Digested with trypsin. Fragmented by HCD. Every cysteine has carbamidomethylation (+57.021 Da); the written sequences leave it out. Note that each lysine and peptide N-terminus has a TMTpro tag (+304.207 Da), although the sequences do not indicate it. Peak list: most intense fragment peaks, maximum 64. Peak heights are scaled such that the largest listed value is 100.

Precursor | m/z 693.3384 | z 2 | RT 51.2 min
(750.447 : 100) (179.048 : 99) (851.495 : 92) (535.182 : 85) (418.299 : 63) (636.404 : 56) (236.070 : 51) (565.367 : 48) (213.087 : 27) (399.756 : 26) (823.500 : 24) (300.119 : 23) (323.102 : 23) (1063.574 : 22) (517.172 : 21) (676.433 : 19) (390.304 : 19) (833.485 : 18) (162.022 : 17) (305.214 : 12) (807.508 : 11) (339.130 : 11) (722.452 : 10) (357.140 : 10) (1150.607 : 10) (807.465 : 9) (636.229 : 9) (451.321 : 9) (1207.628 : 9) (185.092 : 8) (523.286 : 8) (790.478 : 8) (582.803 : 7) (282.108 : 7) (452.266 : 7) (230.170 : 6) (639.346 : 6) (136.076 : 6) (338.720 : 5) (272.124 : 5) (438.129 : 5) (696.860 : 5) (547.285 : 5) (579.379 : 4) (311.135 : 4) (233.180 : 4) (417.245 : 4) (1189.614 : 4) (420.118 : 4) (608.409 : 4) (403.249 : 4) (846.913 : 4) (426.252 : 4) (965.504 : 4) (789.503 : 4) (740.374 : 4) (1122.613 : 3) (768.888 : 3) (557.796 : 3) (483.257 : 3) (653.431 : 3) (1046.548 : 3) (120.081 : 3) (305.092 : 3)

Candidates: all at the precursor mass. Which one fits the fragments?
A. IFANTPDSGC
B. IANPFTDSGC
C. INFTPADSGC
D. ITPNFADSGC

The peptide is IFANTPDSGC (A).

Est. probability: 0.99
Identified fragments: 120.081 -> imm. F, 179.048 -> y1, 185.092 -> internal PD-CO, 213.087 -> internal PD, 236.070 -> y2, 282.108 -> internal PDS-H2O, 300.119 -> internal PDS, 305.092 -> y3-H2O, 305.214 -> cleaved tag, 323.102 -> y3, 357.140 -> internal PDSG, 390.304 -> a1, 418.299 -> b1, 420.118 -> y4-H2O, 438.129 -> y4, 517.172 -> y5-H2O, 535.182 -> y5, 565.367 -> b2, 608.409 -> a3, 636.229 -> y6, 636.404 -> b3, 722.452 -> a4, 750.447 -> b4, 823.500 -> a5, 833.485 -> b5-H2O, 851.495 -> b5, 1046.548 -> b7-NH3, 1063.574 -> b7, 1122.613 -> a8, 1150.607 -> b8, 1189.614 -> b9-H2O, 1207.628 -> b9